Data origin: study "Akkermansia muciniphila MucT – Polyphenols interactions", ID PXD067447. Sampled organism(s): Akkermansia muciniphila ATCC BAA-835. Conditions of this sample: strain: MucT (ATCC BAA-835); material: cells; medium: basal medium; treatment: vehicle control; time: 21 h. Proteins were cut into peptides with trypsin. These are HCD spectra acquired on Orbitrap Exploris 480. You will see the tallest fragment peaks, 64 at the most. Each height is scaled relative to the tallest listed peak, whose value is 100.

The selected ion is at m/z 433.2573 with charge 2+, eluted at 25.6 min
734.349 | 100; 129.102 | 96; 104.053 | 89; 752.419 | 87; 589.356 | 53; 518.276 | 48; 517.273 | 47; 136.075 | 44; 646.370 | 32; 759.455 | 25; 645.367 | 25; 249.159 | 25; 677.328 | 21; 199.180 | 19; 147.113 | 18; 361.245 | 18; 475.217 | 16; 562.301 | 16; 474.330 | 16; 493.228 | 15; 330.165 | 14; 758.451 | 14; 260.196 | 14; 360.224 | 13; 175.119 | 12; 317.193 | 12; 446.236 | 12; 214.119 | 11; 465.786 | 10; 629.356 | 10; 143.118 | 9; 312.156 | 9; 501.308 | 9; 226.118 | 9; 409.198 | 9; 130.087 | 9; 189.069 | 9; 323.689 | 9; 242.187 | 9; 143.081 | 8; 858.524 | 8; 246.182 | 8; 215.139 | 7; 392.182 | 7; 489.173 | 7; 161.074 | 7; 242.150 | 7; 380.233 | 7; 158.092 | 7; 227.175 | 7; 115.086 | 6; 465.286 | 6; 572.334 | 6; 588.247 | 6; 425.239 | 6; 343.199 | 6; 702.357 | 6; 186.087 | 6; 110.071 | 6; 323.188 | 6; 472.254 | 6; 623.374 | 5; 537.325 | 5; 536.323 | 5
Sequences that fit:
1. IYDITIK: 99%
Modified residues: none | Molecular formula: C41H68N8O12 | Monoisotopic mass: 864.4957 Da | Precursor mass error: +5.1 ppm | Bonds covered: 6 of 6 | From protein: Ferric uptake regulator, Fur family (Amuc_0486, B2UNV4) | Species: Akkermansia muciniphila | Observed mass: 864.500 Da | Order not fixed by the main ion series: none
Ions assigned:
y1	147.113
y2	260.196
y3	361.245
y4	474.330
y5	589.356
y6	752.419
b3	392.182
y1-18	129.102
y1-17	130.087
y2-18	242.187
y5-17	572.334
a2	249.159
int DIT-18	312.156
int DIT	330.165
int YDIT	493.228
immonium Y	136.075
Probable second peptide in the scan: ILDKNAAAAVLKAEAAR [z=4] - y1 175.119, b2 227.175, y3 317.193, y4 446.236, y5 517.273, y6 645.367, y7 758.451